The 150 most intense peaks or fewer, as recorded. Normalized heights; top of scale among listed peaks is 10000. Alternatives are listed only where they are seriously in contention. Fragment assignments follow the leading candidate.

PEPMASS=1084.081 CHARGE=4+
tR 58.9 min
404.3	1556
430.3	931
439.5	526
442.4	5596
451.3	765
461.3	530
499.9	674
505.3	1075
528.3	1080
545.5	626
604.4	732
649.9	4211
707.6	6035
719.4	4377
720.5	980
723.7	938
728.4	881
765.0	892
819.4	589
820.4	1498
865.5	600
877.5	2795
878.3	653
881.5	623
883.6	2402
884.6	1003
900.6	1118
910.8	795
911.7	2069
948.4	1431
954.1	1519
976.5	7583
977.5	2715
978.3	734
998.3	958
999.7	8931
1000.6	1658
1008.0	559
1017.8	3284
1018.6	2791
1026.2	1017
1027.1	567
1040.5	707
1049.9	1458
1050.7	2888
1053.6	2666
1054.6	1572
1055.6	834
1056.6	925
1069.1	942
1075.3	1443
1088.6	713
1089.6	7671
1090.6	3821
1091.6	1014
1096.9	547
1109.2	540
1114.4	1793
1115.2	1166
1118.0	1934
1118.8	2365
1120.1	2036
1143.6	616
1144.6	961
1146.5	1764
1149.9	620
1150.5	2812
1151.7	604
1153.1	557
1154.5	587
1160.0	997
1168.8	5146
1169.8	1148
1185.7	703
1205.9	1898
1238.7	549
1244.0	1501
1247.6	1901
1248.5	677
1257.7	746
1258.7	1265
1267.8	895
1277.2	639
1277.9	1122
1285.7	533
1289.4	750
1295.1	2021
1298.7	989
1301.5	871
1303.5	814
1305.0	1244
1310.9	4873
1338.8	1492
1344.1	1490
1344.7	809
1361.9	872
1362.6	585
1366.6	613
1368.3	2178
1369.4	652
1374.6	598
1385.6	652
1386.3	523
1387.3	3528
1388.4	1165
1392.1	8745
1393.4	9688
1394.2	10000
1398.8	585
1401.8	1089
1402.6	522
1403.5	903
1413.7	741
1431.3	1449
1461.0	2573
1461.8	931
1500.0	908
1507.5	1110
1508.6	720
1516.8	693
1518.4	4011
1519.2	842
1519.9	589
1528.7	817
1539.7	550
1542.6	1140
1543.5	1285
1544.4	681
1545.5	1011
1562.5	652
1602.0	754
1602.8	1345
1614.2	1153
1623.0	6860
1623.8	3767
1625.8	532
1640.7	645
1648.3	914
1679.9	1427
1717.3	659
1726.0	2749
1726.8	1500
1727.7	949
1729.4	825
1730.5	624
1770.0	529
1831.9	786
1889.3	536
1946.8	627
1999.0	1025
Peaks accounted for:
451.3  y_1
883.6  y_2
442.4  y_2²⁺
499.9  y_3²⁺
528.3  y_4²⁺
1298.7  y_6
649.9  y_6²⁺
1413.7  y_7
707.6  y_7²⁺
1528.7  y_8
765.0  y_8²⁺
900.6  y_11²⁺
999.7  y_13²⁺
1150.5  y_16²⁺
1623.0  y_22²⁺
1679.9  y_23²⁺
1120.1  y_23³⁺
1205.9  y_26³⁺
1310.9  y_29³⁺
404.3  b_1
505.3  b_2
604.4  b_3
719.4  b_4
820.4  b_5
877.5  b_6
976.5  b_7
1089.6  b_8
1257.7  b_10
1344.7  b_11
1602.8  b_13
1053.6  b_15²⁺
1118.0  b_16²⁺
1168.8  b_17²⁺
1267.8  b_19²⁺
1303.5  b_20²⁺
1338.8  b_21²⁺
1403.5  b_22²⁺
1461.0  b_23²⁺
1518.4  b_24²⁺
1726.0  b_28²⁺
1258.7  b_19-H2O²⁺
1394.2  b_22-H2O²⁺
720.5  b_4 iso1
878.3  b_6 iso1
884.6  y_2 iso1
977.5  b_7 iso1
1090.6  b_8 iso1
Sequence: (+304.21)-VTVDTGVIPASEEK(+304.21)AETPTAAEDDNEGDK(+304.21)K(+304.21) (very high, 99%)
Mods: a TMTpro tag on the N-terminus, a TMTpro tag on K14, a TMTpro tag on K29 and a TMTpro tag on K30 | Formula: C161[13C]28H310N38[15N]8O67 | Share of listed intensity explained: 51% | Protein match: Eukaryotic translation initiation factor 5B (EIF5B, O60841) | Residues: 285-314 | Order taken from the database: P9-A10, P18-T19, N25-E26

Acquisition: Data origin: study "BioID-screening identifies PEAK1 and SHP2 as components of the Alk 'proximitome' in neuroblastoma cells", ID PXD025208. The specimen is from Homo sapiens. The sample: strain: neuroblastoma cell line expressing inducible ALK-BirA*; material: cells; extract: streptavidin pull-down of biotinylated proteins. The sample was digested using trypsin. The spectra come from Orbitrap Fusion Lumos, and fragmentation was by CID. Fragment masses are of low resolution, good to about 0.5 m/z.